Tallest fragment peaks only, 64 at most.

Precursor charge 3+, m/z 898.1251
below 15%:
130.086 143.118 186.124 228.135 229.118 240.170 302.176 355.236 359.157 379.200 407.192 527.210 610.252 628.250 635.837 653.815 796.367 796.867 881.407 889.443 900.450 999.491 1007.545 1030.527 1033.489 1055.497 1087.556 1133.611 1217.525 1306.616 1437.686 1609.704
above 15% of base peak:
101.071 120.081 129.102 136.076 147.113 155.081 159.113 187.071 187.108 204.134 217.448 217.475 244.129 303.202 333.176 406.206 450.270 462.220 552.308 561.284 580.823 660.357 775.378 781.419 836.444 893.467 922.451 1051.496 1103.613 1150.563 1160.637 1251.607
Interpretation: KYGGPPPDSVYSGVQPGIGTE(+57.02)VFVGK
Match confidence: less likely, 35%
Precursor neutral mass: 2691.353 Da
Peak annotations: 101.071 immonium Q; 120.081 immonium F; 129.102 y_1-H2O; 130.086 y_1-NH3; 136.076 immonium Y; 147.113 y_1; 186.124 y_2-H2O; 187.108 y_2-NH3; 204.134 y_2; 228.135 GIG internal; 244.129 SGV internal; 303.202 y_3; 406.206 b_4; 407.192 PPPD internal; 450.270 y_4; 580.823 y_11^2+; 635.837 y_12-H2O^2+; 836.444 y_7; 881.407 b_9-H2O; 893.467 y_8; 900.450 b_18^2+; 1160.637 y_11

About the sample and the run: The material is from Homo sapiens. Sample details: material: CD4+ T helper cells (TH0 culture); treatment: UV crosslinking; extract: oligo-dT RNA interactome capture eluate, RNase treated. The digest was prepared with trypsin. Instrument used: Q Exactive HF. Fragmentation used: HCD.